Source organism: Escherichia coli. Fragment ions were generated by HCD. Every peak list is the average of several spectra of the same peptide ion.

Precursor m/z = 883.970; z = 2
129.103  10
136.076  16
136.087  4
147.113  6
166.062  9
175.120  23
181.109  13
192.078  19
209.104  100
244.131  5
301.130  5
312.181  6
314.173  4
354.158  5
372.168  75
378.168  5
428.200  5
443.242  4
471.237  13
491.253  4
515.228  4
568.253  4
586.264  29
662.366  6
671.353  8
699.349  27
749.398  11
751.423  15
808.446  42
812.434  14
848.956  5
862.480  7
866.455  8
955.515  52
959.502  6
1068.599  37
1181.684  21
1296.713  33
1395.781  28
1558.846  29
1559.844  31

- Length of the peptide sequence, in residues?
  Residues: 15.

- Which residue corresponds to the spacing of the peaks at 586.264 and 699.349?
  Gap of 113.085 observed, consistent with residue mass 113.084 for leucine or isoleucine (L/I).

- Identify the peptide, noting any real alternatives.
  - AHYVDIIFGPQTLHR (confidence 0.99)

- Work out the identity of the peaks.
  m/z 136.08: imm. Y
m/z 175.12: y1
m/z 181.11: a2
m/z 209.10: b2
m/z 301.13: int. HY
m/z 312.18: y2
m/z 354.16: b3-H2O
m/z 372.17: b3
m/z 378.17: int. YVD
m/z 443.24: a4
m/z 471.24: b4
m/z 491.25: int. YVDI
m/z 515.23: int. HYVD
m/z 568.25: b5-H2O
m/z 586.26: b5
m/z 671.35: a6
m/z 699.35: b6
m/z 751.42: y6
m/z 808.45: y7
m/z 812.43: b7
m/z 955.52: y8
m/z 959.50: b8
m/z 1068.60: y9
m/z 1181.68: y10
m/z 1296.71: y11
m/z 1395.78: y12
m/z 1558.85: y13
m/z 1559.84: y13 M+1

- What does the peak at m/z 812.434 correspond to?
  The peak at m/z 812.434 comes from b7, that is, the first 7 residues (AHYVDII), charge 1+.